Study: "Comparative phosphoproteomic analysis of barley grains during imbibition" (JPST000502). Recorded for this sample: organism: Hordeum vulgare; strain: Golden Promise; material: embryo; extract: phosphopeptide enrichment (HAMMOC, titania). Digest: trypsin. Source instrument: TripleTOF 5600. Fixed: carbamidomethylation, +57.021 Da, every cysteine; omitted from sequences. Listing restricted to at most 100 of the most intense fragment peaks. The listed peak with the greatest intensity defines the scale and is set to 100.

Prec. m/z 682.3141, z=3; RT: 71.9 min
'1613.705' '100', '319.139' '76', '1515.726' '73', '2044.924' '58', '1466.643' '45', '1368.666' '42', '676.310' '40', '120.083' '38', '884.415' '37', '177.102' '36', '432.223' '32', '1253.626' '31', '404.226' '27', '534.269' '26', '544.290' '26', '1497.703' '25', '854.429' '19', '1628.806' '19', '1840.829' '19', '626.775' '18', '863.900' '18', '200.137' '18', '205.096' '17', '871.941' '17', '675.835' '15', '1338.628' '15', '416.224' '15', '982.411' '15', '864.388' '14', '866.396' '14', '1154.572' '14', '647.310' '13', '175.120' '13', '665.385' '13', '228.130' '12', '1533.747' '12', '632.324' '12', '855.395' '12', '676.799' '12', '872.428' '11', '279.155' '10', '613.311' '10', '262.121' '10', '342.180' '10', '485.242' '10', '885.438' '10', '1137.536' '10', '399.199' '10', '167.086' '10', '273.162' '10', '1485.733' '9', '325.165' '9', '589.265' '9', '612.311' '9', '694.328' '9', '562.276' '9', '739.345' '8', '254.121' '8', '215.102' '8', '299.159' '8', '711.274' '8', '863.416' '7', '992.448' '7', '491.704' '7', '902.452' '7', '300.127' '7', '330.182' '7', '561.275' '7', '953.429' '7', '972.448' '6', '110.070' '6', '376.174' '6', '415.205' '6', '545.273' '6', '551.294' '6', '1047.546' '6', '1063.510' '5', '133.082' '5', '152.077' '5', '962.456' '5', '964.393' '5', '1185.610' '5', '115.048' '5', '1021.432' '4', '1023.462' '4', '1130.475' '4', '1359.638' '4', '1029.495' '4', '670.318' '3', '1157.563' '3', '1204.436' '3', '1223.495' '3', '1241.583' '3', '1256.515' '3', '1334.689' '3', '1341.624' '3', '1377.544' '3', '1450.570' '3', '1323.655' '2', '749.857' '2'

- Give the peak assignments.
    1613.705 y(15)
  319.139 b(3)
  1515.726 y(15)-H3PO4
  2044.924 precursor
  1466.643 y(14)
  1368.666 y(14)-H3PO4
  676.310 y(13)++
  120.083 Imm-F
  884.415 y(10)-H3PO4
  177.102 a(2)
  432.223 b(4)
  1253.626 y(13)-H3PO4
  404.226 a(4)
  544.290 y(6)
  1628.806 y(16)-H3PO4
  1840.829 y(17)
  626.775 y(12)++
  863.900 y(16)++
  205.096 b(2)
  871.941 y(17)-H3PO4++
  416.224 y(4)
  982.411 y(10)
  1154.572 y(12)-H3PO4
  175.120 y(1)
  855.395 y(16)-NH3++
  613.311 y(7)-H3PO4
  262.121 internal FN
  342.180 y(3)-NH3
  399.199 y(4)-NH3
  694.328 b(6)
  562.276 b(5)-NH3
  215.102 internal DV
  711.274 y(7)
  491.704 y(10)++
  561.275 b(5)-H2O
  415.205 b(4)-NH3
  964.393 y(10)-H2O

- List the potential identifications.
  GFNLFDVNRPSSS[+79.9663]GAGPSR (90%); GFNLFDVNRPSS[+79.9663]SGAGPSR (5%)
The fragments leave the site open.

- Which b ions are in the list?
  b2, b3, b4 and b6.

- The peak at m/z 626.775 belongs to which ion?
  m/z 626.775 = y(12)++; the last 12 residues (NRPSSSGAGPSR), charge 2+.

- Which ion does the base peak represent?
  It is y(15) at m/z 1613.705: the last 15 residues (FDVNRPSSSGAGPSR), charge 1+.